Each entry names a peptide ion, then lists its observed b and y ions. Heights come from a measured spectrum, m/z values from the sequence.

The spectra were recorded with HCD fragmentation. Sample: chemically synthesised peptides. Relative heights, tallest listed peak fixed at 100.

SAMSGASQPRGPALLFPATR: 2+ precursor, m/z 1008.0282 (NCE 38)
159.076 17 b2
175.119 100 y1
276.167 19 y2
290.117 8 b3
377.149 5 b4
434.170 6 b5
444.257 100 y4
505.208 21 b6
591.325 42 y5
648.383 29 y12^2+
704.409 26 y6
755.928 5 y14^2+
791.447 5 y15^2+
817.493 17 y7
819.957 7 y16^2+
973.452 22 b10
985.583 33 y9
1030.474 9 b11
1042.604 70 y10
1311.647 16 b14
1424.731 24 b15
1571.800 26 b16

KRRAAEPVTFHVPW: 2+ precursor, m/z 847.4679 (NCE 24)
205.097 5 y1
302.150 20 y2
401.218 2 y3
441.304 2 b3
578.833 2 b10^2+
647.362 34 b11^2+
696.897 100 b12^2+
712.421 12 b6
783.420 4 y13^2+
982.515 7 y8
1392.786 3 b12

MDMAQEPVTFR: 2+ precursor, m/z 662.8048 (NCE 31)
175.119 8 y1
247.075 59 b2
310.182 4 y5^2+
322.187 6 y2
378.115 31 b3
423.235 8 y3
449.152 9 b4
522.303 1 y4
539.771 1 y9^2+
577.211 4 b5
619.356 100 y5
706.253 3 b6
748.399 51 y6
876.457 64 y7
947.495 51 y8
1078.535 17 y9
1193.562 14 y10

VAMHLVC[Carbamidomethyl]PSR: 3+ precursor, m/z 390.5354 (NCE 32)
171.113 8 b2
175.119 24 y1
180.106 4 y3^2+
220.110 1 b4^2+
262.151 7 y2
276.652 1 b5^2+
302.153 2 b3
359.204 59 y3
434.727 62 y7^2+
439.212 12 b4
500.247 7 y8^2+
519.234 55 y4
535.765 10 y9^2+
552.296 19 b5
618.303 96 y5
651.365 4 b6
731.387 100 y6
868.446 21 y7

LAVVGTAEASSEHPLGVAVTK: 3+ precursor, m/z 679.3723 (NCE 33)
147.113 30 y1
185.128 19 b2
248.160 44 y2
284.197 100 b3
347.229 11 y3
383.265 7 b4
418.266 22 y4
574.356 13 y6
612.833 9 y12^2+
648.351 22 y13^2+
712.873 23 y14^2+
748.391 24 y15^2+
784.493 61 y8
798.915 25 y16^2+
827.426 80 y17^2+
876.960 27 y18^2+
921.552 17 y9
945.502 7 b20^2+
1050.594 7 y10
1137.626 19 y11
1224.658 25 y12
1295.695 20 y13
1424.738 10 y14

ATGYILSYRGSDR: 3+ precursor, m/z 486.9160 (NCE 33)
173.092 10 b2
175.119 14 y1
230.114 1 b3
290.146 1 y2
295.654 1 y5^2+
377.178 2 y3
377.186 2 y6^2+
393.177 1 b4
420.702 9 y7^2+
434.199 3 y4
477.244 29 y8^2+
506.261 1 b5
513.274 1 b9^2+
533.786 33 y9^2+
590.300 1 y5
615.317 18 y10^2+
643.828 100 y11^2+
694.352 13 y12^2+
753.364 1 y6
840.396 1 y7
953.480 1 y8

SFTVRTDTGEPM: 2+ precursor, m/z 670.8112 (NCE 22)
150.058 1 y1
235.108 3 b2
247.111 100 y2
336.155 1 b3
376.154 1 y3
433.175 1 y4
435.224 1 b4
483.238 1 b9^2+
534.223 1 y5
547.759 2 b10^2+
553.761 1 y10^2+
591.325 1 b5
596.286 4 b11^2+
692.373 1 b6
750.297 1 y7
807.400 1 b7
906.399 1 y8
908.447 2 b8
965.469 2 b9
1005.467 1 y9
1094.511 63 b10
1106.515 3 y10

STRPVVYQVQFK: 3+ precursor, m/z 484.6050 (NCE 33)
147.113 16 y1
189.087 3 b2
221.624 1 b4^2+
261.158 3 y4^2+
271.158 5 b5^2+
294.181 30 y2
320.692 5 b6^2+
325.187 2 y5^2+
345.188 17 b3
402.224 5 b7^2+
406.719 7 y6^2+
422.240 18 y3
442.241 4 b4
466.253 4 b8^2+
521.308 49 y4
541.309 100 b5
554.313 1 y9^2+
640.378 99 b6
649.367 34 y5
682.888 3 y11^2+
803.441 14 b7
812.430 35 y6
911.499 3 y7
931.500 5 b8

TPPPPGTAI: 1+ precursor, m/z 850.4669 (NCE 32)
199.108 9 b2
203.139 1 y2
296.160 14 b3
393.213 3 b4
458.261 16 y5
547.287 2 b6
555.314 96 y6
648.335 1 b7
652.366 100 y7
719.372 1 b8
749.419 24 y8

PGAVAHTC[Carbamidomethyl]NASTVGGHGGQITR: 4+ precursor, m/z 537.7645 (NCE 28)
155.081 11 b2
175.119 5 y1
226.119 7 b3
267.145 13 b6^2+
317.669 7 b7^2+
325.187 4 b4
384.709 13 y7^2+
396.224 4 b5
397.684 3 b8^2+
413.220 4 y8^2+
441.731 13 y9^2+
454.706 6 b9^2+
490.224 9 b10^2+
491.265 9 y10^2+
505.576 5 y15^3+
506.569 13 b16^3+
525.576 6 b17^3+
539.258 14 y16^3+
541.789 10 y11^2+
574.331 8 y5
584.945 7 y17^3+
585.305 26 y12^2+
608.624 13 y18^3+
620.823 10 y13^2+
631.352 24 y6
641.646 20 y19^3+
665.326 29 y20^3+
677.845 17 y14^2+
684.333 100 y21^3+
690.820 5 b15^2+
757.860 15 y15^2+
808.384 10 y16^2+
882.454 10 y9

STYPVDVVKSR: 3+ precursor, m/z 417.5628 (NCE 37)
175.119 17 y1
189.087 12 b2
245.161 1 y4^2+
262.151 9 y2
294.695 4 y5^2+
352.208 7 y6^2+
390.246 23 y3
401.743 8 y7^2+
450.269 27 y8^2+
489.314 33 y4
531.801 1 y9^2+
588.383 41 y5
703.410 100 y6
802.478 45 y7
899.531 13 y8

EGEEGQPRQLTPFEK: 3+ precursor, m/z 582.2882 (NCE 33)
147.113 17 y1
187.071 12 b2
260.642 3 y4^2+
276.155 15 y2
316.114 5 b3
423.224 6 y3
509.788 3 y8^2+
520.277 44 y4
558.314 100 y9^2+
621.324 9 y5
622.343 9 y10^2+
650.854 72 y11^2+
715.375 35 y12^2+
734.408 3 y6
779.897 8 y13^2+
799.876 1 b14^2+
808.407 12 y14^2+
862.467 1 y7
1018.568 1 y8
1115.621 5 y9

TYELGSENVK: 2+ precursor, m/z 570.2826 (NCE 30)
147.113 13 y1
246.181 3 y2
265.118 70 b2
317.164 2 y6^2+
360.224 7 y3
394.161 42 b3
489.267 6 y4
507.245 3 b4
519.759 3 y9^2+
576.299 13 y5
633.320 75 y6
746.404 64 y7
875.447 100 y8
1038.510 5 y9